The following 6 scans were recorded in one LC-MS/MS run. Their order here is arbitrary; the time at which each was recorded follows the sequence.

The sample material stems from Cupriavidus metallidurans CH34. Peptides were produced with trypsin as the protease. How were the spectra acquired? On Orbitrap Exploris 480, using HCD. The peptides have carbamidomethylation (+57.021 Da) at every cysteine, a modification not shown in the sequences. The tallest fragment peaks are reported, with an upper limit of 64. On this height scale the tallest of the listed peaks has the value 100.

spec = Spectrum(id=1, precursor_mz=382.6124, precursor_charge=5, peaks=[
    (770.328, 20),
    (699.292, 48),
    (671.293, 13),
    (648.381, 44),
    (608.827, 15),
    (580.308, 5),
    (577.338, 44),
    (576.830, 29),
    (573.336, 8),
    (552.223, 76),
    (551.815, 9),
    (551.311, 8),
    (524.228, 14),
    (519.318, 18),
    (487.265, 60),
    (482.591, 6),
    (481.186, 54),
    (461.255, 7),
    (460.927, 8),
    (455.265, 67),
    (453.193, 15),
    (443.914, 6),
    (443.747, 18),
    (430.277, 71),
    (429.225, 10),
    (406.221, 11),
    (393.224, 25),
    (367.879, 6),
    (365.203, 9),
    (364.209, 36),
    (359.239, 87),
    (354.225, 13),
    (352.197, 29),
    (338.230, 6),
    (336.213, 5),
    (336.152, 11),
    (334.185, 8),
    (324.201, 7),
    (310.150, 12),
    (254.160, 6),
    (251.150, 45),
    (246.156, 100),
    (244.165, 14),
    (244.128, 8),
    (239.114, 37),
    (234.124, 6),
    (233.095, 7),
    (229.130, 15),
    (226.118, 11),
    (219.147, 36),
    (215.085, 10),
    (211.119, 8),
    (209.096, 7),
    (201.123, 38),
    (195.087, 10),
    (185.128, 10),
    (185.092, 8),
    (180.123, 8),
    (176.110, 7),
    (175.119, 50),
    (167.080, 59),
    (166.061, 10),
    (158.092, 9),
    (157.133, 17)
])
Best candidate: LHTLDIDKPM[Oxidation]RPLTSR [0.99]
Assigned peaks: y1-NH3 at 158.09, y1 at 175.12, b2 at 251.15, a3 at 324.20, b3-H2O at 334.19, b3 at 352.20, y9+++ at 367.88, y10+++ at 406.22, y11+++ at 443.91, y8-CH4SO++ at 455.27, y8++ at 487.27, y9++ at 551.31, y9++ iso1 at 551.82, y5 at 573.34, y10-CH4SO++ at 576.83, b5 at 580.31, y10++ at 608.83
Elution time: 44.9 minutes

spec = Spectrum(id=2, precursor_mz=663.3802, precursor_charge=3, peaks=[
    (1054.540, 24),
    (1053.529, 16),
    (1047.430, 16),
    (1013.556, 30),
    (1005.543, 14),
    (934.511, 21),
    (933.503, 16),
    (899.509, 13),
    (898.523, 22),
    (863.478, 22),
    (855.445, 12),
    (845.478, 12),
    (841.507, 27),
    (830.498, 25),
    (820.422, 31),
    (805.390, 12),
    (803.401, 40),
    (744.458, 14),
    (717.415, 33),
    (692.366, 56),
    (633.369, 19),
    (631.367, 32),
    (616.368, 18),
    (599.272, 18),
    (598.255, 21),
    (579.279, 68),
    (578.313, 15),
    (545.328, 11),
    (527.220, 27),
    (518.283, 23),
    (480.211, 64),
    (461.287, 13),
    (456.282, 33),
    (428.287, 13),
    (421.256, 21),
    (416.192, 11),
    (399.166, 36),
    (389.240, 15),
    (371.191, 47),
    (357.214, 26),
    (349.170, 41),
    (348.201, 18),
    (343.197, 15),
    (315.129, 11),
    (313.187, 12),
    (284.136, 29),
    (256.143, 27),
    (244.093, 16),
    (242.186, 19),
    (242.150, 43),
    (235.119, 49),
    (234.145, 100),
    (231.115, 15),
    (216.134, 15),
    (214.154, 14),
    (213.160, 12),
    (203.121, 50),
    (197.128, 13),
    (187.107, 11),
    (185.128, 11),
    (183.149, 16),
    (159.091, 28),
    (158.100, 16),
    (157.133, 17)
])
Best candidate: MVPHLITALNGPLLELEK [0.99]
Assigned peaks: a2 at 203.12, b2 at 231.12, y3 at 389.24, y7++ at 421.26, y4 at 518.28, b5 at 578.31, y5 at 631.37, y6 at 744.46, y7 at 841.51, b8-H2O at 845.48, b8 at 863.48, y8 at 898.52
Another precursor seems to contribute: LKDVPWDQALQIVMDSK, charge 3, m/z 662.68; its peaks: y2 at 234.15, b2 at 242.19, y3 at 349.17, b3 at 357.21, b4 at 456.28, y4 at 480.21, y5 at 579.28, y6 at 692.37, y7 at 820.42, y8 at 933.50
Elution time: 136.1 minutes

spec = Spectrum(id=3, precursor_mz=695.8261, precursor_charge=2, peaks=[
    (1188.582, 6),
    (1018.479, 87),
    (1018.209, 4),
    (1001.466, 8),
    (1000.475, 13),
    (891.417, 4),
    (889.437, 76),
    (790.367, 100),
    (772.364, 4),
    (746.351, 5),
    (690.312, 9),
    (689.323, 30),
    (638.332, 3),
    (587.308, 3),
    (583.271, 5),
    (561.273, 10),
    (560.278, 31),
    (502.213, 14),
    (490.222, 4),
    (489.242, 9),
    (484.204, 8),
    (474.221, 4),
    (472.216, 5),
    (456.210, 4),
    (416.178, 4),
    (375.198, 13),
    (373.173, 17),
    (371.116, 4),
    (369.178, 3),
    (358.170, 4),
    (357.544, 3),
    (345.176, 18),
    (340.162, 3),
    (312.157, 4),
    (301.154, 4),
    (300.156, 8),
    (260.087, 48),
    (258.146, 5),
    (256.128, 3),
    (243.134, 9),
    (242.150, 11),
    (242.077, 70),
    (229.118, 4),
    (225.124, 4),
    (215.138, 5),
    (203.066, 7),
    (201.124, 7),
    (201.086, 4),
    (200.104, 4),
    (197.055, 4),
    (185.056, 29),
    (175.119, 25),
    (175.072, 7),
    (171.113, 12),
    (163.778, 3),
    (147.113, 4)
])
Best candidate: DSGLEVTEANAER [0.99]
Assigned peaks: int(GL) at 171.11, a2 at 175.07, y1 at 175.12, b2-H2O at 185.06, int(EA) at 201.09, int(VT) at 201.12, b2 at 203.07, int(LE-CO) at 215.14, int(LE-H2O) at 225.12, int(EV) at 229.12, b3-H2O at 242.08, int(LE) at 243.13, int(SGL) at 258.15, b3 at 260.09, int(GLE) at 300.16, a4 at 345.18, y3-NH3 at 358.17, b4 at 373.17, y3 at 375.20, int(TEAN) at 416.18, y4-NH3 at 472.22, a5 at 474.22, b5-H2O at 484.20, y4 at 489.24, b5 at 502.21, y5 at 560.28, b6-H2O at 583.27, y6 at 689.32, y7-H2O at 772.36, y7 at 790.37, y8 at 889.44, y9-H2O at 1000.48, y9 at 1018.48, y11 at 1188.58
Elution time: 39.3 minutes

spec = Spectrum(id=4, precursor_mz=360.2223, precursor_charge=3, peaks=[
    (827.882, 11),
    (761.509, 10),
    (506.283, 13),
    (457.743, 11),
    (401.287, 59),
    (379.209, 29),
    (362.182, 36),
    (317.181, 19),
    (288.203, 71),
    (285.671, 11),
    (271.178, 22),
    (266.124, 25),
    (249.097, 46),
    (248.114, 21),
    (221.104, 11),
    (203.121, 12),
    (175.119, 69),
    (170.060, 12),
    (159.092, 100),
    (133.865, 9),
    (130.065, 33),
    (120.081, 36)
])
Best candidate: QHLLWLLR [0.99]
Assigned peaks: imm W at 159.09, y1 at 175.12, b2-H2O at 248.11, b2-NH3 at 249.10, b2 at 266.12, y2-NH3 at 271.18, y4-NH3++ at 285.67, y2 at 288.20, b3-NH3 at 362.18, b3 at 379.21, y3 at 401.29
Elution time: 98.7 minutes

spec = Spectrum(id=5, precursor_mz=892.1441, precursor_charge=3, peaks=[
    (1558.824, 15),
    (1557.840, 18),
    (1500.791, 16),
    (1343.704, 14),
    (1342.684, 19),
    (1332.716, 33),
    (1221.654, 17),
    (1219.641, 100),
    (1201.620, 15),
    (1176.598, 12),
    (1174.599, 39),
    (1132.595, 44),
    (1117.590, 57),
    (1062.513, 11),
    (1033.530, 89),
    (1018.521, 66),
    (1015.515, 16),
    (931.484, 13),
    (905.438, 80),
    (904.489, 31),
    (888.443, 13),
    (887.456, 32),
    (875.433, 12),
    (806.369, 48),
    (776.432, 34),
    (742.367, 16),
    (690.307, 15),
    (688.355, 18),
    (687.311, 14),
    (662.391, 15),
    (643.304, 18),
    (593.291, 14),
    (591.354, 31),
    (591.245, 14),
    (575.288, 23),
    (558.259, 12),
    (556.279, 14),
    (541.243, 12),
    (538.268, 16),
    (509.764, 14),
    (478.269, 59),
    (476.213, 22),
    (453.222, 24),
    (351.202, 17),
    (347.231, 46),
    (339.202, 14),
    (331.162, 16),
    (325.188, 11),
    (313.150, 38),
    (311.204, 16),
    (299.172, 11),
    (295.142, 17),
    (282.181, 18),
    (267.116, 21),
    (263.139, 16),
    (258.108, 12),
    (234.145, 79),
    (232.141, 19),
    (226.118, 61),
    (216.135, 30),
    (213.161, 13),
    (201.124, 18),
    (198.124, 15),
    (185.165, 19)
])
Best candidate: SKDPSQYVIVGPALSVEQNALMLSK [0.99]
Assigned peaks: int(VI-CO) at 185.17, b2-H2O at 198.12, int(LS) at 201.12, int(VI) at 213.16, b2 at 216.14, int(GPA) at 226.12, y2 at 234.15, int(EQ) at 258.11, int(YV) at 263.14, int(PAL) at 282.18, int(NAL) at 299.17, b3-H2O at 313.15, int(VGPA) at 325.19, b3 at 331.16, int(GPAL) at 339.20, y3 at 347.23, b8++ at 453.22, int(PSQY) at 476.21, y4 at 478.27, b9++ at 509.76, y5 at 591.35, b6 at 643.30, y6 at 662.39, y7 at 776.43, b7 at 806.37, y8-NH3 at 887.46, y8 at 904.49, b8 at 905.44, y9-H2O at 1015.52, b9 at 1018.52, y9 at 1033.53, b10 at 1117.59, y10 at 1132.60, b11 at 1174.60, y11-H2O at 1201.62, y11 at 1219.64, y12 at 1332.72, b13 at 1342.68, y14 at 1500.79, y15 at 1557.84
Elution time: 129.9 minutes

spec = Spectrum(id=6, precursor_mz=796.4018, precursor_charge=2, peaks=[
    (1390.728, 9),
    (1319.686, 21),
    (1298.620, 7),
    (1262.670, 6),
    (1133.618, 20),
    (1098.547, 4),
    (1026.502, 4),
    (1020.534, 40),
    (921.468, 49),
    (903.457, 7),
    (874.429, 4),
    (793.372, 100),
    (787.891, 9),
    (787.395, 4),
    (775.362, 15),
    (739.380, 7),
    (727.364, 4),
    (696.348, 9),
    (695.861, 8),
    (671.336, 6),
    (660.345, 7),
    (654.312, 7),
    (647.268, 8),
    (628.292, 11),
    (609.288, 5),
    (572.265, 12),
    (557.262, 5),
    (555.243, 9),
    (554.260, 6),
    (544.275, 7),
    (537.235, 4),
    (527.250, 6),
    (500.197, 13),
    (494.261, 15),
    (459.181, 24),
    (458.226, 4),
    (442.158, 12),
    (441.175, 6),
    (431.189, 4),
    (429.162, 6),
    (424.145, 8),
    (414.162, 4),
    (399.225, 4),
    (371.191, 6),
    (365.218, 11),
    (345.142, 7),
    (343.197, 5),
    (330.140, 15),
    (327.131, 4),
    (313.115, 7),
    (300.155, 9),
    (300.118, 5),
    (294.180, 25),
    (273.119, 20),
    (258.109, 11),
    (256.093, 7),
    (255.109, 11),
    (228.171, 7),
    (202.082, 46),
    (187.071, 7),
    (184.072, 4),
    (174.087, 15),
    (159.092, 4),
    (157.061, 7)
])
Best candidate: NSAGEIVKPSDEAFK [0.99]
Assigned peaks: a2 at 174.09, b2-H2O at 184.07, int(GE) at 187.07, b2 at 202.08, int(VK) at 228.17, b3-H2O at 255.11, b3-NH3 at 256.09, int(AGE) at 258.11, b3 at 273.12, y2 at 294.18, int(PSD) at 300.12, int(GEI) at 300.16, b4-NH3 at 313.12, b4 at 330.14, int(SAGE) at 345.14, y3 at 365.22, int(AGEI) at 371.19, int(GEIV) at 399.23, int(PSDE) at 429.16, a5 at 431.19, b5-H2O at 441.18, b5-NH3 at 442.16, b5 at 459.18, y4 at 494.26, int(PSDEA) at 500.20, a6 at 544.28, b6-H2O at 554.26, b6-NH3 at 555.24, b6 at 572.27, y5 at 609.29, int(PSDEAF) at 647.27, b7-NH3 at 654.31, y12++ at 660.35, b7 at 671.34, y13++ at 695.86, y14++ at 739.38, y7-H2O at 775.36, p-H2O++ at 787.40, p-NH3++ at 787.89, y7 at 793.37, y8-H2O at 903.46, y8 at 921.47, y9 at 1020.53, b11 at 1098.55, y10 at 1133.62, y11 at 1262.67, b13 at 1298.62, y12 at 1319.69, y13 at 1390.73
Elution time: 44.9 minutes